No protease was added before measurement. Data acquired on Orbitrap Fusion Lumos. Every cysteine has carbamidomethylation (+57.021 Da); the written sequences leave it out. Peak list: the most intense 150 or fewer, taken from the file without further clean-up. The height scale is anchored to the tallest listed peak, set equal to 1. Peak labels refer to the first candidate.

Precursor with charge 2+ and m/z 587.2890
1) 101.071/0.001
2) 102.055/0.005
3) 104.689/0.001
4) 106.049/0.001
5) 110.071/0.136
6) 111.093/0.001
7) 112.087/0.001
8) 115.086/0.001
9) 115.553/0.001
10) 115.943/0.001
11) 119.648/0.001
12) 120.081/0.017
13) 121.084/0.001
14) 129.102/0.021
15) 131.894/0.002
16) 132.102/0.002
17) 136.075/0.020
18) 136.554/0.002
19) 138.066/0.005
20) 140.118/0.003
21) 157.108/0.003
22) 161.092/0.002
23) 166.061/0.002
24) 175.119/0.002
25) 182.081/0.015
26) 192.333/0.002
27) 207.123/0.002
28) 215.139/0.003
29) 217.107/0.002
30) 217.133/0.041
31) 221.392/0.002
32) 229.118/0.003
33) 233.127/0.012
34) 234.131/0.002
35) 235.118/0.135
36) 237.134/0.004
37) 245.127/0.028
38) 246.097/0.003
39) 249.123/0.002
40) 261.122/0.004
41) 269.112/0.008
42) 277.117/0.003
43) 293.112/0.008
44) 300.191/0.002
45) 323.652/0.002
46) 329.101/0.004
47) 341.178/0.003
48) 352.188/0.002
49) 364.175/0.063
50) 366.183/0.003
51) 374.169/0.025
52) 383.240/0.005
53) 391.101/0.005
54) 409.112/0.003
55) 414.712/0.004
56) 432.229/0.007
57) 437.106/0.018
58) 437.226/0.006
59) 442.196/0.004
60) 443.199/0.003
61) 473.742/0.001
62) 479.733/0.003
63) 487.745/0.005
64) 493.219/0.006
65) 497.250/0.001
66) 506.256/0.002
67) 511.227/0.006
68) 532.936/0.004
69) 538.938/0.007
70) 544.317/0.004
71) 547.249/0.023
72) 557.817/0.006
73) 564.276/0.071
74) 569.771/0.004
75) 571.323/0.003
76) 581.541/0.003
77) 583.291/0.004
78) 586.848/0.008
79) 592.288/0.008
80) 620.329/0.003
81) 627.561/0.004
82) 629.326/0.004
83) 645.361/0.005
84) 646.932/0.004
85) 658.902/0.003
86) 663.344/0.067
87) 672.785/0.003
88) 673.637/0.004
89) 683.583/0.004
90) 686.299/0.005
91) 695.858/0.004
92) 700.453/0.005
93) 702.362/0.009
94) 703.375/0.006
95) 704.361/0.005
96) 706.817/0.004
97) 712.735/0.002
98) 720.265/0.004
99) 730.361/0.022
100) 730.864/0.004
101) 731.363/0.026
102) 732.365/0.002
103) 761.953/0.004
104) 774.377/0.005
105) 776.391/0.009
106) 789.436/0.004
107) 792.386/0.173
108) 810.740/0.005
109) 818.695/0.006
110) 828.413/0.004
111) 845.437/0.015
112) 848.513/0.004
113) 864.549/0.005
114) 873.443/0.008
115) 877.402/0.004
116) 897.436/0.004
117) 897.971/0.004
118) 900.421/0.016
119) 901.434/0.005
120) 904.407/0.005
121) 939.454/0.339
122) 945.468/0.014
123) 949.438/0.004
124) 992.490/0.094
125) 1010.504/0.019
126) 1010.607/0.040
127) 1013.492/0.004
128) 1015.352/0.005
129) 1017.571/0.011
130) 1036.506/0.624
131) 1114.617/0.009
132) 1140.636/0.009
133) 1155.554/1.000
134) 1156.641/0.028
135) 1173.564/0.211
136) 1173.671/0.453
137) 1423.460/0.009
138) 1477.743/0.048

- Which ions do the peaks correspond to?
  182.08: y1
564.28: y4
663.34: y5
792.39: y6
939.45: y7
1036.51: y8
235.12: b2
511.23: b4
432.23: b7++
992.49: b8
293.11: y2-H2O
547.25: y4-NH3
774.38: y6-H2O
217.11: b2-H2O
364.18: b3-H2O
493.22: b4-H2O
592.29: b5-H2O
845.44: b7-H2O
487.75: b8-H2O++
207.12: a2
1173.56: prec
217.13: internal PF-CO
229.12: internal EV
245.13: internal PF
249.12: internal FE-CO
277.12: internal FE
374.17: internal PFE
102.06: imm E
110.07: imm H
112.09: imm R-NH3
120.08: imm F
136.08: imm Y
121.08: imm F iso1

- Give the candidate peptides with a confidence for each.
  HPFEVPREY (prob. 0.99)

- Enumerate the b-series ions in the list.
  b2, b4, b7 and b8.

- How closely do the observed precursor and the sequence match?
  The calculated m/z equals 587.2880; accordingly, the error equals +1.7 ppm.